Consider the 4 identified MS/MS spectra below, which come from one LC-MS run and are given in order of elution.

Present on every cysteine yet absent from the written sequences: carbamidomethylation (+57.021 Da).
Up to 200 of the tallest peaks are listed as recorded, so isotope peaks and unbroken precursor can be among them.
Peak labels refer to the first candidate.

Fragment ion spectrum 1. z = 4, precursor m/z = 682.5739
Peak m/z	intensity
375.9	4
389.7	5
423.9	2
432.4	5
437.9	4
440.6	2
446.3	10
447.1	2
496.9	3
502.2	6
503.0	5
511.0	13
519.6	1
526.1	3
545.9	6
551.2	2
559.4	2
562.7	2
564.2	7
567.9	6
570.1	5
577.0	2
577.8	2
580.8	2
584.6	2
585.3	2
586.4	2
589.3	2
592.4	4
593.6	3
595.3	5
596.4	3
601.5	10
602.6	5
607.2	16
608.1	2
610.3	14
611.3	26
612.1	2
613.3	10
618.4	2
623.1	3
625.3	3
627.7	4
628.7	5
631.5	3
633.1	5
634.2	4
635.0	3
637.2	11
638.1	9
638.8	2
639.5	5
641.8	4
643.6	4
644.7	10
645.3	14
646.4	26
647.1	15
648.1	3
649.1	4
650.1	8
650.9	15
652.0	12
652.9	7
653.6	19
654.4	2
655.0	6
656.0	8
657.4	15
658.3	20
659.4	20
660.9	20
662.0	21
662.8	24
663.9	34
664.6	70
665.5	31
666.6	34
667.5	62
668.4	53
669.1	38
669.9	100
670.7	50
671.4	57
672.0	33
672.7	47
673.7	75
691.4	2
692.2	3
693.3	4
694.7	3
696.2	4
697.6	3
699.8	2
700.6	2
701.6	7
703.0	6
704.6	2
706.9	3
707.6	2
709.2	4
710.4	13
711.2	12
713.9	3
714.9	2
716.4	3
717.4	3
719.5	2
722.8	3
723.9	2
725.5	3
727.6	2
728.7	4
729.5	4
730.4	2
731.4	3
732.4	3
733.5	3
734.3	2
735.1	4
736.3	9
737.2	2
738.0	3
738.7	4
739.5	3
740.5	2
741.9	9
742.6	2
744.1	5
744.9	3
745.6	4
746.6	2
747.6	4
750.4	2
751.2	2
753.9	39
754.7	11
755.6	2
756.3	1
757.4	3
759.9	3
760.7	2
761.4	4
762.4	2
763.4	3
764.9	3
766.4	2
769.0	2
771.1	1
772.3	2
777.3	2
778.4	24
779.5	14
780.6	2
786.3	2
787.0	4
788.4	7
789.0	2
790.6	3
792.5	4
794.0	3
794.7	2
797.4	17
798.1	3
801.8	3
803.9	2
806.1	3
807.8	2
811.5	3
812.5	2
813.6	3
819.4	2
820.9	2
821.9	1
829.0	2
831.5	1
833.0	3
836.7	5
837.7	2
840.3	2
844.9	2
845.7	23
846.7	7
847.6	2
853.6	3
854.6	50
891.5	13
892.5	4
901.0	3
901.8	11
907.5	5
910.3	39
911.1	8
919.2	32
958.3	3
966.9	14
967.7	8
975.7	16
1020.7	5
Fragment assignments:
653.6 y12^2
710.4 y13^2 +N
753.9 y14^2 +S
797.4 y15^2 +S
854.6 y16^2 +N
919.2 y17^2 +E
613.3 y17^3
975.7 y18^2 +I
778.4 b7
891.5 b8 +I
446.3 b8^2
511.0 b9^2 +E
611.3 b11^2 +NS
779.5 b7 isotope
892.5 b8 isotope
Possible identities:
  VNHSNLLIENSSNNTSSQHNTSSSR, probability 0.99

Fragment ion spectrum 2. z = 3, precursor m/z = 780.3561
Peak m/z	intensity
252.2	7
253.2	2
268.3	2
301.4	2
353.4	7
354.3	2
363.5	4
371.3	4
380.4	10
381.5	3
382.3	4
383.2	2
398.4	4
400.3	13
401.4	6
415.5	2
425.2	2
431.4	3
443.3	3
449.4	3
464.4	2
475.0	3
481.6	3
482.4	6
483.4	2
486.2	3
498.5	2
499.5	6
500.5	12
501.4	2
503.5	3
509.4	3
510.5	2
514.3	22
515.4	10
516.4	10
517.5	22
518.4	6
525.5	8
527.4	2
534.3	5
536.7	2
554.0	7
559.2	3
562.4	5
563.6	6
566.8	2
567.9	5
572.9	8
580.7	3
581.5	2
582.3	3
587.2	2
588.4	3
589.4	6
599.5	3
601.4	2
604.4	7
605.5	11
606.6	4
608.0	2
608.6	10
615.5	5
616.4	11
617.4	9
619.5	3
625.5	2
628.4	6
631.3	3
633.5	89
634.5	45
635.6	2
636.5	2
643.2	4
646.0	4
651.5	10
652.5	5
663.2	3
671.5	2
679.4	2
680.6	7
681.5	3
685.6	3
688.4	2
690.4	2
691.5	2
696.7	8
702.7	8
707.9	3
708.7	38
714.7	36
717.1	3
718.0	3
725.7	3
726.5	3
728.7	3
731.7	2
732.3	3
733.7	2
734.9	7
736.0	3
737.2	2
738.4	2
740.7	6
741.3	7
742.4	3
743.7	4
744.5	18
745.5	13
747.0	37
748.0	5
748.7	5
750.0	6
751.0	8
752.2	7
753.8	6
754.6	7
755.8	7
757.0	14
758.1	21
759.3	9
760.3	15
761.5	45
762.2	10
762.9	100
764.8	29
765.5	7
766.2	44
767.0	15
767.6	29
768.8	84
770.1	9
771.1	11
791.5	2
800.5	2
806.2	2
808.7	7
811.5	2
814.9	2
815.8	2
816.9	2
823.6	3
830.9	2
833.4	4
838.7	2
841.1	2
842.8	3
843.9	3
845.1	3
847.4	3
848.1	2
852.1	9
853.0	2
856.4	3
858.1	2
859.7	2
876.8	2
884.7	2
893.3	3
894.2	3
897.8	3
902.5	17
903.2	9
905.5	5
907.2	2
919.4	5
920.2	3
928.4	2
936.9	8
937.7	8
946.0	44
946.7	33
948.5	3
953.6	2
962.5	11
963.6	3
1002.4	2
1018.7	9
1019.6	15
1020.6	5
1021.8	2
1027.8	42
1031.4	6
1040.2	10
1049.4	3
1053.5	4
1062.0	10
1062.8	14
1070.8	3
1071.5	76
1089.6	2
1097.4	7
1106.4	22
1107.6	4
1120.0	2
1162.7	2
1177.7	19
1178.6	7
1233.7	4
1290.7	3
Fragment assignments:
398.4 y3 +HNK
527.4 y4 +E
628.4 y5 +T
905.5 y7 +NY
962.5 y8 +G
1019.6 y9 +G
1106.4 y10 +S
1177.7 y11 +A
1290.7 y12 +I
764.8 y14^2 +HT
852.1 y16^2 +SS
902.5 y17^2 +T
946.0 y18^2 +S
1027.8 y19^2 +Y
1071.5 y20^2 +S
714.7 y20^3
747.0 y21^3 +P
449.4 b4
948.5 b9
525.5 b10^2 +T
1162.7 b11 +I
1233.7 b12 +A
1040.2 b20^2
380.4 y3-H2O
1018.7 y19-H2O^2
572.9 b11-H2O^2
608.6 b12-H2O^2
766.2 b16-H2O^2
381.5 y3-H2O isotope
963.6 y8 isotope
1020.6 y9 isotope
1178.6 y11 isotope
Possible identities:
  TPSYSTSSHTIASGGNYTEHNK, probability 0.99

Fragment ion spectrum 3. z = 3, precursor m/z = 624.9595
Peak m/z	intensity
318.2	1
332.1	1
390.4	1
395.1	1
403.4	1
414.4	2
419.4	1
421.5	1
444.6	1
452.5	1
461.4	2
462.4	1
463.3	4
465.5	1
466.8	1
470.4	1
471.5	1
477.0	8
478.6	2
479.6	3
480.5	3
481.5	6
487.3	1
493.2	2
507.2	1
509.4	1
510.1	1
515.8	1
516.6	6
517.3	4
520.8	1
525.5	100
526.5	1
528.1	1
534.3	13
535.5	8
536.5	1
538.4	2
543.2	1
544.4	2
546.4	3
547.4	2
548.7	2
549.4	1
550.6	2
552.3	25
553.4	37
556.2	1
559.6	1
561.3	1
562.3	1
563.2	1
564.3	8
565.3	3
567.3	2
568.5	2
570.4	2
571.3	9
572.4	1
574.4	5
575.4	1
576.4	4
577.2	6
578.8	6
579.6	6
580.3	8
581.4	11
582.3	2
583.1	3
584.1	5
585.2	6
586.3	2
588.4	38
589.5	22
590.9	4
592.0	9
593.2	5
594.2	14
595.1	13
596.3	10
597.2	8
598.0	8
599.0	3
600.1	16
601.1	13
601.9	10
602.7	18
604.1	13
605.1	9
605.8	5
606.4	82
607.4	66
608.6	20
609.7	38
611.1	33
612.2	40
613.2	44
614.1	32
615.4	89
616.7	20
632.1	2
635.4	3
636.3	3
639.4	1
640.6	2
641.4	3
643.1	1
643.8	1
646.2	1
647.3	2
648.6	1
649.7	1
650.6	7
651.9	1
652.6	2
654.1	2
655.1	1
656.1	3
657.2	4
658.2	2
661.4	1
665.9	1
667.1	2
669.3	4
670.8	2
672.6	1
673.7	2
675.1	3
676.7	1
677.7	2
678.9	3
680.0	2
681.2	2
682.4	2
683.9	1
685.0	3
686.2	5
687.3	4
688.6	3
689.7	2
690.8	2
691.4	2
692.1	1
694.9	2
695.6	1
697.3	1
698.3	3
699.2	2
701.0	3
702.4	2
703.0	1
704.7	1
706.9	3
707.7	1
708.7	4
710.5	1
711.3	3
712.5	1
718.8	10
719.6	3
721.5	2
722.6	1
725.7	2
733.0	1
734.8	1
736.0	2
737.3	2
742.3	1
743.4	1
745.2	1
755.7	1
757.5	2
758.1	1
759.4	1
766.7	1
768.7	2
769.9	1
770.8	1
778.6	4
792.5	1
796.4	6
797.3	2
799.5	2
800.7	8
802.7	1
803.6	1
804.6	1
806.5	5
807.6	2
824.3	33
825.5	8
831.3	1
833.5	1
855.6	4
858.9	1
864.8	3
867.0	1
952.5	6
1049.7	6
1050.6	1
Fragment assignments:
534.3 y5
635.4 y6 +T
952.5 y9 +PGY
477.0 y9^2
525.5 y10^2 +P
594.2 y11^2 +H
718.8 y13^2 +HL
824.3 b7
825.5 b7 isotope
Possible identities:
  SGEYHLHPPGYTTNGSR, probability 0.99

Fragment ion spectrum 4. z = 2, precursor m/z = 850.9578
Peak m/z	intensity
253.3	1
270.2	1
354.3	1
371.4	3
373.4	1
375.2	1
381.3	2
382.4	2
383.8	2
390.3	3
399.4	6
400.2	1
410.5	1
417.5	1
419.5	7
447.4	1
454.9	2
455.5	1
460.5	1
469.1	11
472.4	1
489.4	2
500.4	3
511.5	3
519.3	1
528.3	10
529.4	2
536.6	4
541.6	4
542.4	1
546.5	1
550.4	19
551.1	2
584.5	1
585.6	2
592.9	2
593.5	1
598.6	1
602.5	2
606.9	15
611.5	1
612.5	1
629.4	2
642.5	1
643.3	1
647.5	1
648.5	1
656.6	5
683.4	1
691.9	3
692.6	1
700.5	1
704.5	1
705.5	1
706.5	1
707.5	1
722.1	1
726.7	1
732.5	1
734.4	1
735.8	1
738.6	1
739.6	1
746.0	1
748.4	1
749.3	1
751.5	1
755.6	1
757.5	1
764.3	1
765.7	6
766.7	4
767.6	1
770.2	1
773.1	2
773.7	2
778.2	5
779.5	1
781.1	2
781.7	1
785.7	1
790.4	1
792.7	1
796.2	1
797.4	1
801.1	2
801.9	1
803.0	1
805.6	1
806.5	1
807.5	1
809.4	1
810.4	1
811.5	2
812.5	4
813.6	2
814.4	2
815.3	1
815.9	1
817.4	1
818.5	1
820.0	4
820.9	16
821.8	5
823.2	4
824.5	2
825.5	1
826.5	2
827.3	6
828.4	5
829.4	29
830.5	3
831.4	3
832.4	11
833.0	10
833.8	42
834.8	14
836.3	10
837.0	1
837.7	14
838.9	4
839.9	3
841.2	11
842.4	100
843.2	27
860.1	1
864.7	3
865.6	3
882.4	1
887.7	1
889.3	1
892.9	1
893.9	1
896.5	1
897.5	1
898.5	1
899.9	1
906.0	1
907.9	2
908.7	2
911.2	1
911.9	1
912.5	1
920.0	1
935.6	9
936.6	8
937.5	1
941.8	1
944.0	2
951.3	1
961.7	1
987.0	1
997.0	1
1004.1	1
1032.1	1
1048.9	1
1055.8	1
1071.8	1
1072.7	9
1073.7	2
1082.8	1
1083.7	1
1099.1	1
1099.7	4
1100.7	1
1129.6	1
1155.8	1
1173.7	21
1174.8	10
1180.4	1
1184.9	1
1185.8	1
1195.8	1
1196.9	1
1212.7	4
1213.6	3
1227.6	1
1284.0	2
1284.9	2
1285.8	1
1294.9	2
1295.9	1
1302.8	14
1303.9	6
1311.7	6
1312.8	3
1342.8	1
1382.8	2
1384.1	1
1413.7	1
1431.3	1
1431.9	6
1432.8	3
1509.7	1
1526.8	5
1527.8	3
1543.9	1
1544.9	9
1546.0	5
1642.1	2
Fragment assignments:
390.3 y4
765.7 y7 +YLV
864.7 y8 +V
935.6 y9 +A
1072.7 y10 +H
1173.7 y11 +T
1302.8 y12 +E
1431.9 y13 +E
1544.9 y14 +L
773.1 y14^2
399.4 b3 +RLE
528.3 b4 +E
837.7 b7 +THA
469.1 b8^2 +V
1099.7 b9 +Y
550.4 b9^2
1212.7 b10 +L
606.9 b10^2
1311.7 b11 +V
1382.8 b12 +A
1284.9 y12-H2O
382.4 b3-NH3
511.5 b4-NH3
371.4 a3
500.4 a4
842.4 p-H2O^2
400.2 b3 isotope
529.4 b4 isotope
1073.7 y10 isotope
1100.7 b9 isotope
1174.8 y11 isotope
1213.6 b10 isotope
1303.9 y12 isotope
1312.8 b11 isotope
1432.8 y13 isotope
1546.0 y14 isotope
Possible identities:
  RLEETHAVYLVASGR, probability 0.99

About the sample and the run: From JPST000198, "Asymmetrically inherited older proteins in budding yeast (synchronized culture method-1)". The origin of the sample is Saccharomyces cerevisiae. Experimental condition: material: mother cells; treatment: alpha-factor synchronization; time: one cell cycle after G1 release; fraction: fraction 16. enzyme=trypsin. The data come from LTQ Orbitrap. The fragment scans are low resolution (about ±0.5 m/z).